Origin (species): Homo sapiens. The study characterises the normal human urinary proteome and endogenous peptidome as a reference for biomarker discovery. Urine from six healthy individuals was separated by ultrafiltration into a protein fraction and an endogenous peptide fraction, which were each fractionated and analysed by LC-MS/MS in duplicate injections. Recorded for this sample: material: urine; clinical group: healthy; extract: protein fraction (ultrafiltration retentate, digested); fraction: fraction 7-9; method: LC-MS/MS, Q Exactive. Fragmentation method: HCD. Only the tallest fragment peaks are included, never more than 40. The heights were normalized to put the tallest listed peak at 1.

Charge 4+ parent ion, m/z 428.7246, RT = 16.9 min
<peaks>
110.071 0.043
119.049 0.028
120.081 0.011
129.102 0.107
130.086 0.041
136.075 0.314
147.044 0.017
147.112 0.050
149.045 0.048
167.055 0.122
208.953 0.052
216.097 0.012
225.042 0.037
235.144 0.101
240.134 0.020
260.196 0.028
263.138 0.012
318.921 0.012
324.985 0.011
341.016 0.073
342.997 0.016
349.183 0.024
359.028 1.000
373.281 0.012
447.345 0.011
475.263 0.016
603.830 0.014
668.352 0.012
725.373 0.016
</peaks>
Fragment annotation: 110.071 [Imm-H] | 129.102 [y(1)-H2O] | 130.086 [y(1)-NH3] | 136.075 [Imm-Y] | 147.112 [y(1)] | 235.144 [a(2)] | 260.196 [y(2)] | 263.138 [b(2)] | 349.183 [a(3)] | 373.281 [y(3)] | 475.263 [y(9)^2+] | 603.830 [y(11)^2+] | 668.352 [y(12)^2+] | 725.373 [y(13)^2+]
Assignment: YVNEKEGGPNNHLLK 99%
Precursor mass error: +0.2 ppm; Matched intensity: 35%; Order taken from the database: Y1-V2, K5-E6, G7-H12